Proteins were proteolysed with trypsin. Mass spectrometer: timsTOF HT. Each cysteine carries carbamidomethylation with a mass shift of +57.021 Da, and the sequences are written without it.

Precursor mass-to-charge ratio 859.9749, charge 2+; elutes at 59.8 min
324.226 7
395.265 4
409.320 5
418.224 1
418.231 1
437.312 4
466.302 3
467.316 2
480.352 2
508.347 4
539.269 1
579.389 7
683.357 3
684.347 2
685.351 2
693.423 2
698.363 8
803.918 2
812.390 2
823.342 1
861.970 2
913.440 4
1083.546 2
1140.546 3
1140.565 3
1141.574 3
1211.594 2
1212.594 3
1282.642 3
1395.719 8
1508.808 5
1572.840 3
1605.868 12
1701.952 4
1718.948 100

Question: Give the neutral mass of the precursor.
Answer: That works out to 1717.935 Da: (m/z − 1.00728) × 2.

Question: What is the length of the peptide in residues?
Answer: Peptide length = 18 residues.

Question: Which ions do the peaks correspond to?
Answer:
mz,ion
418.23,y4
683.36,y7 +GAH
812.39,y8 +E
913.44,y9 +T
1083.55,y11 +GI
1140.57,y12 +G
1211.59,y13 +A
1282.64,y14 +A
1395.72,y15 +I
698.36,y15(2+)
1508.81,y16 +I
1605.87,y17 +P
324.23,b3 +LPI
437.31,b4 +I
508.35,b5 +A
579.39,b6 +A
693.42,b8 +GG
1572.84,b17
409.32,a4
480.35,a5
1718.95,parent
395.27,int PIIA
466.30,int PIIAA
1141.57,y12 iso1
1212.59,y13 iso1

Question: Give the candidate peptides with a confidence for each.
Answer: LPIIAAGGITEGAHAAEK
Match probability: 99%